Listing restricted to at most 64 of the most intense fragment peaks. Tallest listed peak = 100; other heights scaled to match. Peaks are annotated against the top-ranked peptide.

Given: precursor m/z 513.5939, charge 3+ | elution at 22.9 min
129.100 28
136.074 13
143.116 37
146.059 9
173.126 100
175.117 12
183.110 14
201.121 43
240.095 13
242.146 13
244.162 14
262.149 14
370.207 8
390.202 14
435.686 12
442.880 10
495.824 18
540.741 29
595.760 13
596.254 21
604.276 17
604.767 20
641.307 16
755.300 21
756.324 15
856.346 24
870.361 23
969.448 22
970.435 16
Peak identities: a2 173.126, y1 175.117, b2-H2O 183.110, b2 201.121, internal IQ 242.146, y2 262.149, internal IQQ 370.207, y3 390.202, y7++ 435.686, y9-NH3++ 540.741, y10-H2O++ 604.276, y10-NH3++ 604.767, y5 641.307, y6 756.324, y7 870.361, y8 969.448
Best hit: SLIQQVNDNHQSR - confident
PTMs: none | Elemental formula: C62H103N23O23 | Calculated monoisotopic mass: 1537.7597 Da | Precursor mass error: +0.1 ppm | Explained intensity: 61% | Backbone bonds with an ion: 8 of 12 | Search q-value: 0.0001

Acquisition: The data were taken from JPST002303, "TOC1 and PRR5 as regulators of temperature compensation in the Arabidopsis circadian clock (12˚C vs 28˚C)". The sample was taken from Arabidopsis thaliana. Digestion was done with trypsin. Data were collected with HCD fragmentation on Orbitrap Exploris 480.